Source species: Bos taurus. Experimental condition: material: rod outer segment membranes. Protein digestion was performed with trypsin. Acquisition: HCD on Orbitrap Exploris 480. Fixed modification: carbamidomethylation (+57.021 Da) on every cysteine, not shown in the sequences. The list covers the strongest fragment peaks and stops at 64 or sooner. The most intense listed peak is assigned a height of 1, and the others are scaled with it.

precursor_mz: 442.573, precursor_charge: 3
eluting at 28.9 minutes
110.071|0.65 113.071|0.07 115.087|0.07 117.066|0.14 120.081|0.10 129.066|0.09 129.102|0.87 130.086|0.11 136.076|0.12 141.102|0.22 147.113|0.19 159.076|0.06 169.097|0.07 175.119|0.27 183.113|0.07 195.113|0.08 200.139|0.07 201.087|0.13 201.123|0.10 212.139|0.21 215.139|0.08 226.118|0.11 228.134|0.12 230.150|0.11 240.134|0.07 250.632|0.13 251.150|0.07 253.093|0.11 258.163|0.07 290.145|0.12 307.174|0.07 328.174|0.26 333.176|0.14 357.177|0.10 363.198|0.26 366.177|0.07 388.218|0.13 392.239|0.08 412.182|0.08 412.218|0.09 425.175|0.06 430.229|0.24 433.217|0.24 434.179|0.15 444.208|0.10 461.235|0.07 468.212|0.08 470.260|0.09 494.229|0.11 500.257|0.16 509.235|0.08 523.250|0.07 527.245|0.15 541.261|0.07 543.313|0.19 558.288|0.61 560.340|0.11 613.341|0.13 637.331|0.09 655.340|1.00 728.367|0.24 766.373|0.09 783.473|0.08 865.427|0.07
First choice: TKAELQPPQGEK, firm
Calculated mass: 1324.6987 Da
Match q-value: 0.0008
Taxon: Bos taurus
Precursor neutral mass: 1324.697 Da
Residues the ladder does not order: T1-K2, A3-E4, G10-E11
Annotation: 147.113 [y1]; 333.176 [y3]; 461.235 [y4]; 558.288 [y5]; 655.340 [y6]; 328.174 [y6^2]; 230.150 [b2]; 430.229 [b4]; 543.313 [b5]; 129.102 [y1-H2O]; 130.086 [y1-NH3]; 444.208 [y4-NH3]; 541.261 [y5-NH3]; 637.331 [y6-H2O]; 766.373 [y7-NH3]; 212.139 [b2-H2O]; 412.218 [b4-H2O]; 412.182 [int. PQGE]; 509.235 [int. PPQGE]